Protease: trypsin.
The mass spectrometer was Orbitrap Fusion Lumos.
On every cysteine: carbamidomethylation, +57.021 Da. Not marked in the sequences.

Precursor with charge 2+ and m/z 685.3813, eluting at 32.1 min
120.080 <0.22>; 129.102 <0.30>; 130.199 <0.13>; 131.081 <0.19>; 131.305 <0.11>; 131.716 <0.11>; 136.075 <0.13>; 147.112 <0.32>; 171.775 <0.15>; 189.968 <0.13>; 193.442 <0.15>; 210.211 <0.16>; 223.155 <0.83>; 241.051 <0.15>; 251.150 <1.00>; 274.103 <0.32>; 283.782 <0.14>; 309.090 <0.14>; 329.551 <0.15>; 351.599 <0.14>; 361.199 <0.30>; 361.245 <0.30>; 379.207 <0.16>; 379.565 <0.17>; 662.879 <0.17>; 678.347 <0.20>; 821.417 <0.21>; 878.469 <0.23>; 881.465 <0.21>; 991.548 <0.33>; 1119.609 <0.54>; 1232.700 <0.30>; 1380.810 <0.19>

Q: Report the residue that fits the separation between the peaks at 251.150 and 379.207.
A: Peak-to-peak difference 128.057; matches glutamine (Q), residue mass 128.059.

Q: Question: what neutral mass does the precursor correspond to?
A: It is 1368.748 Da, since (m/z − 1.00728) × 2 gives that value.

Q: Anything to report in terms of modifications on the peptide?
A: The answer is no.

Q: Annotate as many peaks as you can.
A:
* 147.112 = y1+
* 361.245 = y3+
* 878.469 = y7+
* 991.548 = y8+
* 1119.609 = y9+
* 1232.700 = y10+
* 251.150 = b2+
* 379.207 = b3+
* 881.465 = b7+
* 129.102 = y1-H2O+
* 361.199 = b3-H2O+
* 223.155 = a2+
* 120.080 = Imm-F

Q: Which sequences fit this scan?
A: HLQLQNFQTLK (confident, 99%)